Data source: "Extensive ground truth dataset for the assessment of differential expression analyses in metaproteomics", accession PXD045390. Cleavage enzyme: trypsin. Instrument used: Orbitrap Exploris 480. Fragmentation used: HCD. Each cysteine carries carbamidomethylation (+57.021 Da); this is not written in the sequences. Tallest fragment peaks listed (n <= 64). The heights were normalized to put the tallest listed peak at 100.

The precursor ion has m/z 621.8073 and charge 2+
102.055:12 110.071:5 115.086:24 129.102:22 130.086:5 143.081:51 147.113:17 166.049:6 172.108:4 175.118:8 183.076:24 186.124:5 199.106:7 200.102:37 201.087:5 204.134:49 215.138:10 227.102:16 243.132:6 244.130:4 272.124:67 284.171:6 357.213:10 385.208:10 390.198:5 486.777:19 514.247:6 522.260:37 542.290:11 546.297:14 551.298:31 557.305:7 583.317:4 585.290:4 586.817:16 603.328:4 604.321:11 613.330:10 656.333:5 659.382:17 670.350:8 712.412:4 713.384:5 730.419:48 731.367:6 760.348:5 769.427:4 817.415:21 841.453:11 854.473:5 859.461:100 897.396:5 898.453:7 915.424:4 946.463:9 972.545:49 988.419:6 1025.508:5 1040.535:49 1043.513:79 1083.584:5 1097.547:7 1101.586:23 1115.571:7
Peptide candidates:
* AQPEFSGLEHK | 0.99
Modified residues: none
Calculated mass: 1241.6041 Da
Mass error: -3.2 ppm
Share of listed intensity explained: 27%
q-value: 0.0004
Annotation: 102.055 imm E, 110.071 imm H, 129.102 y1-H2O, 130.086 y1-NH3, 147.113 y1, 172.108 a2, 183.076 b2-NH3, 200.102 b2, 284.171 y2, 522.260 y9^2, 583.317 y5, 670.350 y6, 817.415 y7, 946.463 y8, 1025.508 y9-H2O, 1043.513 y9
Apparently also in the isolation window: AAEIEALRADGK [z=2] - 143.081 b2, 204.134 y2, 272.124 b3, 385.208 b4, 390.198 y4, 514.247 b5, 546.297 y5, 585.290 b6, 659.382 y6, 730.419 y7, 854.473 b8, 859.461 y8, 972.545 y9, 1040.535 b10, 1101.586 y10